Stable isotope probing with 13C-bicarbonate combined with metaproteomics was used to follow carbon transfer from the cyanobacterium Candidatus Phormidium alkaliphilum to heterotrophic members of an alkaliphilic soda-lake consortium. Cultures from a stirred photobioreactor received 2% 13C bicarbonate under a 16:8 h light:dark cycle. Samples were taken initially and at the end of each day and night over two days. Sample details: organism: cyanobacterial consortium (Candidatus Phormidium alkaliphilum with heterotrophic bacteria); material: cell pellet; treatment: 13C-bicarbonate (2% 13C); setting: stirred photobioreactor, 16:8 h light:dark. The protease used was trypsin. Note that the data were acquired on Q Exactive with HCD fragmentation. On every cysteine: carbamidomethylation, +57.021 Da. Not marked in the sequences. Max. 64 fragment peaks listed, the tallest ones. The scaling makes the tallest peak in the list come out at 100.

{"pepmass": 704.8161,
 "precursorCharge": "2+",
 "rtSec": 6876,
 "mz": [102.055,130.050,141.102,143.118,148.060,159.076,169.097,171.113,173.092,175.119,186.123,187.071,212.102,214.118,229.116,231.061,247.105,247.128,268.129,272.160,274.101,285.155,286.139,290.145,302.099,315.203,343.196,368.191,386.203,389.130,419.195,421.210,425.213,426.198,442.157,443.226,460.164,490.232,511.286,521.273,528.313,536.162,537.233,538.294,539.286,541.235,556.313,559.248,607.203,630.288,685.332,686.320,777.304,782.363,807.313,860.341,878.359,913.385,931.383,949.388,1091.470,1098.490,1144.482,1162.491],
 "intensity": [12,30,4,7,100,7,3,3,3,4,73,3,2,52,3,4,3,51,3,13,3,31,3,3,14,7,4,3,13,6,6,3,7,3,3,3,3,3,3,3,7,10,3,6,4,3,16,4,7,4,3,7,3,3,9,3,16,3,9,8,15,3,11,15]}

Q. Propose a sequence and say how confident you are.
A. NVATGLM[Oxidation]SADDAVE - very strong, 99%

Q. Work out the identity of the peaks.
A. 148.060 (y1); 186.123 (a2); 214.118 (b2); 247.128 (y2); 285.155 (b3); 130.050 (y1-H2O); 556.313 (b6); 1091.470 (b11); 302.099 (ADD internal); 386.203 (b4); 272.160 (VAT internal); 102.055 (immonium E); 1144.482 (b12-H2O); 686.320 (b7-NH3); 159.076 (TG internal); 143.118 (VA-CO internal); 528.313 (a6); 425.213 (b5-H2O); 538.294 (b6-H2O); 419.195 (TGLM[Oxidation] internal); 389.130 (SADD internal); 343.196 (ATGL internal); 231.061 (DD internal); 539.286 (b6-NH3); 368.191 (b4-H2O); 187.071 (AD internal); 268.129 (b3-NH3); 173.092 (AT internal); 171.113 (VA internal); 426.198 (b5-NH3); 443.226 (b5); 286.139 (DAV internal); 685.332 (b7-H2O); 229.116 (y2-H2O); 274.101 (SAD internal)

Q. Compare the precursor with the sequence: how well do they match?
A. The computed m/z is 704.8167; the error is therefore -0.8 ppm.

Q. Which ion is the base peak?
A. At m/z 148.060 the ion is y1, which denotes the last residue (E), charge 1+.